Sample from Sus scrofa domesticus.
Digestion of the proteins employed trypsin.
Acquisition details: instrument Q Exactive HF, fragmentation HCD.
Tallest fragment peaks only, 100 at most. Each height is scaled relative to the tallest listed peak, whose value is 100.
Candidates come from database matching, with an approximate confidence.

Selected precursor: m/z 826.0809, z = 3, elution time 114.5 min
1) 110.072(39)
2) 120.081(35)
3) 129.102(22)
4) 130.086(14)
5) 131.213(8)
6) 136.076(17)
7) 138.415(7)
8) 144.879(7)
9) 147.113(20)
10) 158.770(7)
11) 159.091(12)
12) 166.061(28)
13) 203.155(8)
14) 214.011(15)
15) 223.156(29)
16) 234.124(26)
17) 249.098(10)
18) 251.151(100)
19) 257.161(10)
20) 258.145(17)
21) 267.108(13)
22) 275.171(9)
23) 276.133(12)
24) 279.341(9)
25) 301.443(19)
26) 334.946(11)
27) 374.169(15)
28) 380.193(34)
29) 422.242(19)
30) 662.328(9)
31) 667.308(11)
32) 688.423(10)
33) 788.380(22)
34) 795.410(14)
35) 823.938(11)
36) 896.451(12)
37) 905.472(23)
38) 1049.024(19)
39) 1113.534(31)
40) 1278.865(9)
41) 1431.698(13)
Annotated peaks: 147.113 -> y1 +K, 275.171 -> y2 +Q, 422.242 -> y3 +F, 795.410 -> y6 +PFE, 896.451 -> y7 +T, 823.938 -> y13++, 905.472 -> y14++ +Y, 1049.024 -> y17++ +ATD, 251.151 -> b2 +LH, 380.193 -> b3 +E, 667.308 -> b6 +ATD, 129.102 -> y1-H2O, 130.086 -> y1-NH3, 257.161 -> y2-H2O, 258.145 -> y2-NH3, 223.156 -> a2, 249.098 -> internal-HE-H2O, 267.108 -> internal-HE, 276.133 -> internal-FQ, 374.169 -> internal-PFE, 110.072 -> imm. H, 120.081 -> imm. F, 136.076 -> imm. Y, 159.091 -> imm. W
First choice: LHEATDYPWRPTLTPFEFQK, probability 90%
Elemental formula: C117H166N28O32; Theoretical neutral mass: 2475.2223 Da; Intensity explained: 68%; Order taken from the database: L1-H2, A4-D6, P8-L13, P15-E17